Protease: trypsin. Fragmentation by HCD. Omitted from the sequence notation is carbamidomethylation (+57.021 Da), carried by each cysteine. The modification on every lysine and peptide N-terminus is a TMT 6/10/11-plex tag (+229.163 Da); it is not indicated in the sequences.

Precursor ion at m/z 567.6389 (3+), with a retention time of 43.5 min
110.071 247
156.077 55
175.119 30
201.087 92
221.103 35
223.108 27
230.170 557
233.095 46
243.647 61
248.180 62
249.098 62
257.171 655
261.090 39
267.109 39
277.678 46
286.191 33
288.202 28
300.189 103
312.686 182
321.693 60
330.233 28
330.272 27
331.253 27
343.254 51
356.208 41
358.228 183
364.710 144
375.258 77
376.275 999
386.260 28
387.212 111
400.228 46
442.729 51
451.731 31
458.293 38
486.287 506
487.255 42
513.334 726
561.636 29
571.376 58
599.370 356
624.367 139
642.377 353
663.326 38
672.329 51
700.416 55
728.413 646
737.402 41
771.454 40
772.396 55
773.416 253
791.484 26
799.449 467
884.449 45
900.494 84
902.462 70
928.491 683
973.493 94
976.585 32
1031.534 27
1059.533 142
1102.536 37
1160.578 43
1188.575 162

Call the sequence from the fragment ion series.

Precursor m/z 567.6389, charge 3+, neutral mass 1699.895 Da.

y series from the C-terminal end, starting value H2O + H+ (19.018):
y1 376.275: +357.257 = K(+229.16)
y2 513.334: +137.059 = H
y3 642.377: +129.043 = E
y4 773.416: +131.039 = M
y5 902.462: +129.046 = E
y6 973.493: +71.031 = A
y7 1102.536: +129.043 = E
Delta mass, final y ion to intact peptide (MH+): 598.37 = residues left unassigned

Start at 1.007 (a proton) and follow the b series from the N-terminus:
b1 358.228: +357.221 = Q with the terminal +229.16
b2 486.287: +128.059 = Q
b3 599.370: +113.083 = L/I
b4 728.413: +129.043 = E
b5 799.449: +71.036 = A
b6 928.491: +129.042 = E
b7 1059.533: +131.042 = M
b8 1188.575: +129.042 = E
Between the last b ion and the whole peptide (MH+ - H2O): 494.32 = possibly H + K(+229.16) (order not shown)

The assignment is QQLEAEMEHK, and calculation gives its mass as 1699.897 Da. The mass differences alone cannot distinguish L from I.

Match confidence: confident
Peak labels: 110.071 is H immonium, 201.087 is EA internal, 230.170 is tag ion, 233.095 is EM-CO internal, 249.098 is EH-H2O internal, 257.171 is y(2)++, 261.090 is EM internal, 267.109 is EH internal, 312.686 is y(3)-H2O++, 321.693 is y(3)++, 330.233 is a(1)+, 358.228 is b(1)+, 376.275 is y(1)+, 387.212 is y(4)++, 442.729 is y(5)-H2O++, 451.731 is y(5)++, 458.293 is a(2)+, 486.287 is b(2)+, 487.255 is y(6)++, 513.334 is y(2)+, 561.636 is precursor-H2O+++, 571.376 is a(3)+, 599.370 is b(3)+, 624.367 is y(3)-H2O+, 642.377 is y(3)+, 663.326 is b(9)++, 700.416 is a(4)+, 728.413 is b(4)+, 771.454 is a(5)+, 773.416 is y(4)+, 799.449 is b(5)+, 884.449 is y(5)-H2O+, 900.494 is a(6)+, 902.462 is y(5)+, 928.491 is b(6)+, 973.493 is y(6)+, 1031.534 is a(7)+, 1059.533 is b(7)+, 1102.536 is y(7)+, 1160.578 is a(8)+, 1188.575 is b(8)+